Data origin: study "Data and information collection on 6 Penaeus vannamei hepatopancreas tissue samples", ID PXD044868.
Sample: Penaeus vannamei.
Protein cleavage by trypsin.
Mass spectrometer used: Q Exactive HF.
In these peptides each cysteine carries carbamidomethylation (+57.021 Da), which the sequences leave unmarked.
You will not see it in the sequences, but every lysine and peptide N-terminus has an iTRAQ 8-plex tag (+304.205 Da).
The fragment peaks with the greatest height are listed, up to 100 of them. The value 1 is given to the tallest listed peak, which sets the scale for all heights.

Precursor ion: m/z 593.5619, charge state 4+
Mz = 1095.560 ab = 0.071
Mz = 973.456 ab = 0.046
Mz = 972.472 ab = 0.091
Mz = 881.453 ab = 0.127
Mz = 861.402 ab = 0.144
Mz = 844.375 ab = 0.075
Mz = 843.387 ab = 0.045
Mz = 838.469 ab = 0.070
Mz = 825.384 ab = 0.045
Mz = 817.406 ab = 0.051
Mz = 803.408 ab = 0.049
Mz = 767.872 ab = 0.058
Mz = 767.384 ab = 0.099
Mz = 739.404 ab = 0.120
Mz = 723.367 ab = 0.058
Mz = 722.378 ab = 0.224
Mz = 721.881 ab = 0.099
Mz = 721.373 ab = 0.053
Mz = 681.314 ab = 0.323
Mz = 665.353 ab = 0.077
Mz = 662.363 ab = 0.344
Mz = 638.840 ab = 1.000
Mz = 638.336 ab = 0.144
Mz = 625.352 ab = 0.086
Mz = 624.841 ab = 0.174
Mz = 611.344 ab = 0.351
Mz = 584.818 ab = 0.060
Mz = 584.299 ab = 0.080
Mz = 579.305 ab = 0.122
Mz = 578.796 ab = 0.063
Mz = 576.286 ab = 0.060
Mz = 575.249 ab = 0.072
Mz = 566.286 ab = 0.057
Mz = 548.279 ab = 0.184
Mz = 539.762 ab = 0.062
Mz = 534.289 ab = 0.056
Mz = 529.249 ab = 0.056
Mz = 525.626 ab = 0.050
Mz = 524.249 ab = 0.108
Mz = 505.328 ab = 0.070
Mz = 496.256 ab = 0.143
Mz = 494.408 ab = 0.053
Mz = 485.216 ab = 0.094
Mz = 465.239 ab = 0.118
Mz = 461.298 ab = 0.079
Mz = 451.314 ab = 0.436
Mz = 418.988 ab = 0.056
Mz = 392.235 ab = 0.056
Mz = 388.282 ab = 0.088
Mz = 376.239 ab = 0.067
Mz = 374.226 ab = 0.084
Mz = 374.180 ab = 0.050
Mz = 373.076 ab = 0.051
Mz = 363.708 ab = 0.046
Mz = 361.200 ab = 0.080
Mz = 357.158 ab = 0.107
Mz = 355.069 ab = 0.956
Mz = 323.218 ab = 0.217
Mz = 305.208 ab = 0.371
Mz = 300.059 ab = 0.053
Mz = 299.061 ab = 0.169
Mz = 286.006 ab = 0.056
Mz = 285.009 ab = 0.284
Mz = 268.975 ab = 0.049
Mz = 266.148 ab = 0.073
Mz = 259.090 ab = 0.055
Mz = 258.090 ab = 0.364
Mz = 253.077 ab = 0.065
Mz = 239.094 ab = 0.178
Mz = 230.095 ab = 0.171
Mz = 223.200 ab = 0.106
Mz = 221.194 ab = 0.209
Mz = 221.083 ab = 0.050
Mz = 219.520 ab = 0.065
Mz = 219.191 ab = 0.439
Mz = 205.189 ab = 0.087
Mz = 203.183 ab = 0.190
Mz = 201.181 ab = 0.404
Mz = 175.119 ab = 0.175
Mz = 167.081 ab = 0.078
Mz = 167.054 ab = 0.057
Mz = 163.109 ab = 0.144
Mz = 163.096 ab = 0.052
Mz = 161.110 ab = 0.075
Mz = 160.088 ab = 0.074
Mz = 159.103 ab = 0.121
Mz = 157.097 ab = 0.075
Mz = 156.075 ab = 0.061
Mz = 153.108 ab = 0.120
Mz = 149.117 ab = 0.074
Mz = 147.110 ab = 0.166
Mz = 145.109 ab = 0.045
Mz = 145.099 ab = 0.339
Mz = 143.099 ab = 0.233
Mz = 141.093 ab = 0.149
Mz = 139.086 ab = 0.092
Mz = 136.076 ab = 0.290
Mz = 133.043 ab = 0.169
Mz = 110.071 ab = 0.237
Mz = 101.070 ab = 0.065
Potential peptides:
* CTDYKPCVQCK (confidence 99%)
Mods: only the fixed ones
Theoretical neutral mass: 2370.2262 Da
Error: -3.3 ppm
Intensity explained: 30%
Bonds covered: 9 of 10
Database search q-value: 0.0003
Protein match: Integrin beta (C7M84_005028, A0A3R7N3K8)
Organism: Penaeus vannamei
Precursor neutral mass: 2370.218 Da
Peak assignments:
| m/z | ion |
|---|---|
| 451.314 | y1+ |
| 611.344 | y2+ |
| 739.404 | y3+ |
| 838.469 | y4+ |
| 1095.560 | y6+ |
| 548.279 | y6++ |
| 465.239 | b1+ |
| 566.286 | b2+ |
| 681.314 | b3+ |
| 844.375 | b4+ |
| 638.840 | b5++ |
| 767.384 | b7++ |
| 722.378 | y3-NH3+ |
| 539.762 | y6-NH3++ |
| 357.158 | PCV internal |
| 485.216 | PCVQ internal |
| 101.070 | Imm-Q |
| 133.043 | Imm-C(cam) |
| 136.076 | Imm-Y |
| 305.208 | whole tag |